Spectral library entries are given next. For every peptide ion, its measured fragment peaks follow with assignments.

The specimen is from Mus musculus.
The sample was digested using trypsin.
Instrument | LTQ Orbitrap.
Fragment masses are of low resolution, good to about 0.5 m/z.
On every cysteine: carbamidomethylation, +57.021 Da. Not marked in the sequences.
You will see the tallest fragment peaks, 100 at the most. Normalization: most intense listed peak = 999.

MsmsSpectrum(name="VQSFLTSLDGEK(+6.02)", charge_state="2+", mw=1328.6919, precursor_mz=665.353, productMz=np.array([208.0,211.1,212.3,228.2,229.2,283.6,294.1,298.6,315.4,326.2,339.4,416.3,447.2,448.2,454.0,465.6,488.4,491.4,500.0,508.1,520.2,529.9,534.2,541.2,543.4,551.4,557.5,565.2,567.2,572.6,575.4,576.4,579.4,580.2,596.2,598.2,603.5,606.5,607.2,613.3,614.6,616.2,617.3,619.8,621.7,634.7,637.0,639.2,641.3,643.3,644.1,646.5,647.5,648.4,650.2,650.8,654.3,655.7,656.4,657.3,711.4,746.2,748.6,755.5,767.5,782.9,824.7,829.3,840.4,841.2,842.7,855.6,859.6,862.1,867.1,868.5,869.7,894.8,932.1,938.1,944.5,969.0,974.3,991.4,992.4,1007.4,1015.3,1015.9,1016.5,1039.4,1045.6,1084.7,1085.4,1101.8,1102.7,1103.7,1124.9,1159.5,1177.1,1195.6]), intensity=np.array([27,46,25,91,49,26,36,25,62,20,39,23,19,32,79,25,22,33,25,59,26,46,21,28,35,30,44,19,118,28,122,27,60,52,31,22,32,32,66,82,24,42,29,76,27,71,59,57,30,66,99,60,474,123,309,108,196,166,999,75,22,47,19,349,22,23,21,25,24,28,29,37,28,38,21,179,38,19,21,28,47,32,29,55,44,23,47,35,22,34,40,75,29,57,561,172,22,61,44,32]), annotation=["","b2-NH3","","b2","","","","","","","","","","","","","","","","","","","","","","","","","y5","","b5","b5 isotope","","","","","","","","","","","","","","","","","","","","","","","","","y6","","parent-H2O^2+","","","","","y7","","","","","","","","","b8-NH3","","","y8","","","","","","","","","","","","","","","","y10-H2O","","","y10","y10 isotope","","","",""])
Probability: 99%